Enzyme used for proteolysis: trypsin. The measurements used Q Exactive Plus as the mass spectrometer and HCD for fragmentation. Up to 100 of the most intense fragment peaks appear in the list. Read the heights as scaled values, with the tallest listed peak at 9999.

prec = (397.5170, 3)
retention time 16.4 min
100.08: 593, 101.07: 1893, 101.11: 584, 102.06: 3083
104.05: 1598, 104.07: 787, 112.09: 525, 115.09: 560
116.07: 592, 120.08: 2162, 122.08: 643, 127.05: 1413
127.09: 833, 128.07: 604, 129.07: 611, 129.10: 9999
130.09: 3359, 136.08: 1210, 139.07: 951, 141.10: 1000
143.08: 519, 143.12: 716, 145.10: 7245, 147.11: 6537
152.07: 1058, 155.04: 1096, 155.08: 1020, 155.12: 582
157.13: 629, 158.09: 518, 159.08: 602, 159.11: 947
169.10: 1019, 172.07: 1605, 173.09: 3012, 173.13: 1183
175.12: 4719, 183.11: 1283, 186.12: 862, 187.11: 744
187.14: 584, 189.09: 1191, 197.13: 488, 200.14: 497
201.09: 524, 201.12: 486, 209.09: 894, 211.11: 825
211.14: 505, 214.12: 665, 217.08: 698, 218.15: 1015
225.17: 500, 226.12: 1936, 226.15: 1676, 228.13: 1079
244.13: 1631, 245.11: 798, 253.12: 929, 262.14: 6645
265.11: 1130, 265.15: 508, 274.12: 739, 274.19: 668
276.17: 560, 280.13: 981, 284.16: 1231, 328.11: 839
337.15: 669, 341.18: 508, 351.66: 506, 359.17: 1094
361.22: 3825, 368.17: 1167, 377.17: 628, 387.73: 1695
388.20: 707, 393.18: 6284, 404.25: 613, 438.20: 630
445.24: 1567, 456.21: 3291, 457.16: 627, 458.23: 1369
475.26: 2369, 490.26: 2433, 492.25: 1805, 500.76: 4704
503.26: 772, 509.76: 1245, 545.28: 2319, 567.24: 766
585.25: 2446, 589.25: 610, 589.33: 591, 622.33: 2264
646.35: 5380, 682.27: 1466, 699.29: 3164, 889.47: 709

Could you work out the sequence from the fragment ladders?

Neutral mass 1189.529 Da (precursor m/z 397.5170, 3+).

y series | from C-terminus | start H2O + H+ (19.018):
y1 147.11: +128.09 = K
y2 262.14: +115.03 = D
y3 393.18: +131.04 = M
y4 492.25: +99.07 = V
Delta mass, final y ion to intact peptide (MH+): 698.29 = a gap, not read here

b series, reading in from the N-terminus, initial value a proton (1.007):
b2 226.15: +225.14 = maybe K + P; order not shown
b3 341.18: +115.03 = D
b4 456.21: +115.03 = D
b5 585.25: +129.04 = E
b6 699.29: +114.04 = N

The steps fix [gap 225.14]DDENVMDK, where a mass stands for residues that they leave open.

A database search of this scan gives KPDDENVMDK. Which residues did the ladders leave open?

KP weighs 225.148, for the gap of 225.14.
The whole peptide comes to 1189.529 Da, against 1189.529 measured.

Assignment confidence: firm
Ion assignments: 147.11 y1, 262.14 y2, 393.18 y3, 492.25 y4, 368.17 y6 2+, 226.15 b2, 341.18 b3, 456.21 b4, 585.25 b5, 699.29 b6, 129.10 y1-H2O, 130.09 y1-NH3, 244.13 y2-H2O, 245.11 y2-NH3, 359.17 y6-H2O 2+, 438.20 b4-H2O, 567.24 b5-H2O, 682.27 b6-NH3, 101.11 a1, 328.11 int. PDD, 457.16 int. PDDE, 102.06 imm. E, 104.05 imm. M
Apparently also in the isolation window: TAEDKGVESVR (3+), giving 173.09 b2, 175.12 y1, 274.19 y2, 361.22 y3, 490.26 y4, 589.33 y5, 646.35 y6